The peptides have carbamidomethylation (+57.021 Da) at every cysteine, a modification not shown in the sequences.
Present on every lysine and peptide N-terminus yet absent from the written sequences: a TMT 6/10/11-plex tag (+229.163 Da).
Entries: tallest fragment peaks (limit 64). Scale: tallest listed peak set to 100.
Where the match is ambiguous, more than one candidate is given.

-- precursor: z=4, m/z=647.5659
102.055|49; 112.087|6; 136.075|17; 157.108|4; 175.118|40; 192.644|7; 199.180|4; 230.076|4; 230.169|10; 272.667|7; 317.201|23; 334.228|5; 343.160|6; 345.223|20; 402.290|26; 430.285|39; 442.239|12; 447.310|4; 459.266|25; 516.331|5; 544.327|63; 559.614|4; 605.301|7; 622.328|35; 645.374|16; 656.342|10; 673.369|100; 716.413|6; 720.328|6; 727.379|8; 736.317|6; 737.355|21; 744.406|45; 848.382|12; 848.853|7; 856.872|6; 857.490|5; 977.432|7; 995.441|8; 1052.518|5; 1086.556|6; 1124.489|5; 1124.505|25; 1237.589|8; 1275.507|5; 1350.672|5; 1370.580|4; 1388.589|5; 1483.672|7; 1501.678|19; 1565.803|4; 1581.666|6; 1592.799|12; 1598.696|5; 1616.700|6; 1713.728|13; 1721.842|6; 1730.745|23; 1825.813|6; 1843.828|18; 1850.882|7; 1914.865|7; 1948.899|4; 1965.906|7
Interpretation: none found

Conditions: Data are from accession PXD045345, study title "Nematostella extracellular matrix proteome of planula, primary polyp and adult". The sample under study is from Nematostella vectensis. Sample details: material: decellularized mesoglea (extracellular matrix). enzyme=trypsin. Measured on Q Exactive.